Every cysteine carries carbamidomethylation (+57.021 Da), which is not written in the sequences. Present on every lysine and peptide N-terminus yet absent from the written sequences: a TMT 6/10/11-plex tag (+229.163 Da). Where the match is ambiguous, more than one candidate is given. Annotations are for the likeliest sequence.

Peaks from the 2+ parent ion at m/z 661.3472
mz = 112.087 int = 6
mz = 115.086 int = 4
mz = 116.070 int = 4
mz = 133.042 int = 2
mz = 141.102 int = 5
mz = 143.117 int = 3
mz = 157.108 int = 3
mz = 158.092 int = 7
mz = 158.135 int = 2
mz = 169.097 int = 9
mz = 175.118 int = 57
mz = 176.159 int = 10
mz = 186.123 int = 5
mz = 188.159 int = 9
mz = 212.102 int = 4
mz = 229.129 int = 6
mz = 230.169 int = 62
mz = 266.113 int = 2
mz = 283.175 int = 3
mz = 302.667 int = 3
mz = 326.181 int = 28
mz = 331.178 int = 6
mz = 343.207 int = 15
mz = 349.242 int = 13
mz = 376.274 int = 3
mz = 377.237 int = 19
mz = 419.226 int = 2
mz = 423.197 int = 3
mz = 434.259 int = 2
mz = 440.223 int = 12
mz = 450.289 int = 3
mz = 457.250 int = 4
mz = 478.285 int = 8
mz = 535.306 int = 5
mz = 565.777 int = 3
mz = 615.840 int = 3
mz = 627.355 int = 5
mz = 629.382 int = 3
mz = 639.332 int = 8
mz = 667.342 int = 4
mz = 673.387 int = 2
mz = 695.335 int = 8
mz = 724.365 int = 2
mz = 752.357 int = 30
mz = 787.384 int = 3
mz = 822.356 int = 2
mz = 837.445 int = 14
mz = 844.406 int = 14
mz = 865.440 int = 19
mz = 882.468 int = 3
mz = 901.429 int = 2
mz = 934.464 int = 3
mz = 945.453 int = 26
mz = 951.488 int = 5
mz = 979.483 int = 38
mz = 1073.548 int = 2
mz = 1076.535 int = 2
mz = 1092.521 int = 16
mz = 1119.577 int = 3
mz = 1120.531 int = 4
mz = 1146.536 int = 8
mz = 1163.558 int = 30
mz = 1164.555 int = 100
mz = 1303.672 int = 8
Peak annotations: 112.087 = imm(R-NH3), 133.042 = imm(C(cam)), 141.102 = internal-PA-CO, 157.108 = y1-H2O+, 158.092 = y1-NH3+, 169.097 = internal-PA, 175.118 = y1+, 212.102 = internal-NP, 229.129 = y2-NH3+, 230.169 = intact tag, 326.181 = y3-NH3+, 343.207 = y3+, 349.242 = a1+, 377.237 = b1+, 440.223 = y4-NH3+, 450.289 = a2+, 457.250 = y4+, 478.285 = b2+, 535.306 = b3+, 627.355 = y6+, 667.342 = a4+, 695.335 = b4+, 724.365 = a5+, 752.357 = b5+, 787.384 = y7+, 837.445 = a6+, 844.406 = y8+, 865.440 = b6+, 945.453 = y9+, 951.488 = a7+, 979.483 = b7+, 1076.535 = b8+
ID: FTGCGINPAR 99%
Formula: C54[13C]4H93N16[15N]O16S
Theoretical neutral mass: 1320.6811 Da
Precursor mass error: -1.0 ppm
Explained intensity: 63%
Bond coverage: 9 of 9
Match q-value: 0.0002
Measured neutral mass: 1320.680 Da
Stretches of unproven order: none

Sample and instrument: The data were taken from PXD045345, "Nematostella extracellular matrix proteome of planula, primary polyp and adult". Derived from Nematostella vectensis. The sample: material: decellularized mesoglea (extracellular matrix). Proteins were cut into peptides with trypsin. MS instrument: Q Exactive.